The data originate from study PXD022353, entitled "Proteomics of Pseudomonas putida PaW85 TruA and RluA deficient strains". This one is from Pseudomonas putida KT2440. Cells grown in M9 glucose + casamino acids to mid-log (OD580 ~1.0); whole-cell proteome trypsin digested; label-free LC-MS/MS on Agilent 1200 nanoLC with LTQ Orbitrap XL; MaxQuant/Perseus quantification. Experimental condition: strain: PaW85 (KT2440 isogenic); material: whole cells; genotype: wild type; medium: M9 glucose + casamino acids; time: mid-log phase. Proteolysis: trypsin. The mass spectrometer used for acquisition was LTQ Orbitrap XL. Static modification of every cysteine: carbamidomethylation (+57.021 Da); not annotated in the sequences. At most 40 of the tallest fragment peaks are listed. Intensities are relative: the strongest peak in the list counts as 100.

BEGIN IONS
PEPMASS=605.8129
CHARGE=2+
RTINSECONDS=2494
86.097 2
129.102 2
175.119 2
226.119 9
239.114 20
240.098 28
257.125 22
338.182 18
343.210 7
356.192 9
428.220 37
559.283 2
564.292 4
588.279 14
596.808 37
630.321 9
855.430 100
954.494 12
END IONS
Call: QQVPQASEPAR (99%)
Modified residues: none; Calculated mass: 1209.6102 Da; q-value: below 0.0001; Source protein: Ribosomal RNA large subunit methyltransferase K/L (rlmL, Q88L39); Precursor neutral mass: 1209.611 Da; Order not shown by the fragments: P4-Q5, S7-E8, P9-A10
Explained peaks: 175.12 (y1+), 226.12 (internal PQ), 239.11 (b2-H2O+), 240.10 (b2-NH3+), 257.13 (b2+), 338.18 (b3-H2O+), 343.21 (y3+), 356.19 (b3+), 428.22 (y8++), 559.28 (y5+), 596.81 (parent-H2O++), 630.32 (y6+), 855.43 (y8+), 954.49 (y9+)